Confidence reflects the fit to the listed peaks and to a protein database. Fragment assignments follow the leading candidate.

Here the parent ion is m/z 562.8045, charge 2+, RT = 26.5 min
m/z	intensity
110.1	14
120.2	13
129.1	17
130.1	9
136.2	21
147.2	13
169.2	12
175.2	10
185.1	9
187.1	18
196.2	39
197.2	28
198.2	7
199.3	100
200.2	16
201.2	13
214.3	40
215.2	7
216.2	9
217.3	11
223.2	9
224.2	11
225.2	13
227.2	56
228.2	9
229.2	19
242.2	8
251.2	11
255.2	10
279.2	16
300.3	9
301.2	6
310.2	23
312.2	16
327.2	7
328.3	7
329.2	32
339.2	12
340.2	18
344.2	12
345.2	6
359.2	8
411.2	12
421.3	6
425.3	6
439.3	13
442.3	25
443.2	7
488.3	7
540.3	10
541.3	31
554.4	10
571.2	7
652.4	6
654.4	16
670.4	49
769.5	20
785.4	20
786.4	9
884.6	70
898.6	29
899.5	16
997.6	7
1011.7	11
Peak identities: 129.1: y1-18; 136.2: Imm-Y; 147.2: y1; 199.3: a2; 227.2: b2; 310.2: y2; 312.2: a3; 340.2: b3; 421.3: y3-18; 439.3: y3; 540.3: y4; 654.4: y5; 785.4: y6; 786.4: y6 13C; 898.6: y7; 899.5: y7 13C; 1011.7: y8
Plausible peptides:
  ILLMNTEYK	99%
Formula: C51H85N11O15S
Theoretical neutral mass: 1123.5947 Da
Share of listed intensity explained: 35%
Cleavages seen: 8 of 8
Protein match: Staphylococcal nuclease domain-containing protein 1 (LOC552259, A0A7M7R8D2)
Residues: 808-816
Organism: Apis mellifera
Measured neutral mass: 1123.594 Da
Order taken from the database: none

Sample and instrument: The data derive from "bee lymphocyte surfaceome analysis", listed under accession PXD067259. The specimen is from Apis mellifera. The digest was prepared with trypsin. Instrument used: Orbitrap Exploris 240. Fragmentation used: HCD. MS2 resolution: low (0.5 m/z tolerance).